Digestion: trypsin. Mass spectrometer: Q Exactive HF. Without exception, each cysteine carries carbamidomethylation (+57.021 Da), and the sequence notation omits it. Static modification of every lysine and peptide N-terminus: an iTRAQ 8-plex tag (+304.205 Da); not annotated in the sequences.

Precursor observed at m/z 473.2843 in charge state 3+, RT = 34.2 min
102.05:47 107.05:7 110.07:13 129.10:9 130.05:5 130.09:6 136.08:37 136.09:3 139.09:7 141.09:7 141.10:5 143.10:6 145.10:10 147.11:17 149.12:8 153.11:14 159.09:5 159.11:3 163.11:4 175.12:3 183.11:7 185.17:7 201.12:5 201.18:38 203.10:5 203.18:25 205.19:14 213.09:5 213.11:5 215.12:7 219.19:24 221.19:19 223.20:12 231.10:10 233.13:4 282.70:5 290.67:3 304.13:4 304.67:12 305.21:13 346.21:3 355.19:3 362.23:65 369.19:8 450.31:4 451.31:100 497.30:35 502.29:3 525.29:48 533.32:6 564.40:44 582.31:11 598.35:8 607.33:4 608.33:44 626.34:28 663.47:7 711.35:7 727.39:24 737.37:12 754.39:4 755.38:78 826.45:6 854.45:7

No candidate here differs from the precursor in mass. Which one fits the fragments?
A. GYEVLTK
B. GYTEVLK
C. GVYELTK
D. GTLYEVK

Candidate B. Matches (b and y ions) = 3 for A, 9 for B, 2 for C and 2 for D.

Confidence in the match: very high
Annotation:
102.05	immonium E
136.08	immonium Y
203.10	internal TE-CO
213.09	internal TE-H2O
231.10	internal TE
282.70	y2 2+
305.21	cleaved tag
362.23	b1
451.31	y1
497.30	a2
525.29	b2
564.40	y2
598.35	a3
608.33	b3-H2O
626.34	b3
663.47	y3
727.39	a4
737.37	b4-H2O
755.38	b4
826.45	a5
854.45	b5